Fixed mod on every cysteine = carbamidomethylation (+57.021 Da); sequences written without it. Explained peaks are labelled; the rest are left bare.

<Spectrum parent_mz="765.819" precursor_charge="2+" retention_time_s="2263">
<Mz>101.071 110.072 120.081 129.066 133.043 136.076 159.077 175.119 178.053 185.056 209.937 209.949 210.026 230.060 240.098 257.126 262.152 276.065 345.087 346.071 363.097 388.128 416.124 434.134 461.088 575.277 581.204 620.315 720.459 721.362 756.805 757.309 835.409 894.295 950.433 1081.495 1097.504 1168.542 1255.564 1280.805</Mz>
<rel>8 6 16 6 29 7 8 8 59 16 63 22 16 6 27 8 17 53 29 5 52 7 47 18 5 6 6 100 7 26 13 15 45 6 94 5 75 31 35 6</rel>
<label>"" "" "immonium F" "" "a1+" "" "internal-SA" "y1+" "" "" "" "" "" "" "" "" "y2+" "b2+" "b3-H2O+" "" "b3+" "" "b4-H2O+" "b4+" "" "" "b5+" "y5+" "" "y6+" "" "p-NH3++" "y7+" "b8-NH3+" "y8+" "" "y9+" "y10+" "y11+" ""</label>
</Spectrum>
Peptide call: CDSAFDNTPNFSR [firm, 99%]
Formula: C63H91N19O24S; Monoisotopic mass: 1529.6205 Da; Backbone bonds with an ion: 9 of 12; Source protein: Zinc finger protein 273 (ZNF273, Q14593); Precursor neutral mass: 1529.623 Da; Order not fixed by the main ion series: C1-D2, P9-F11

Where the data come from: Sample: Homo sapiens. Sample details: strain: U2OS; material: cells; method: Q Exactive HF; fraction: F2. The protease here was trypsin. Precursors were fragmented using HCD.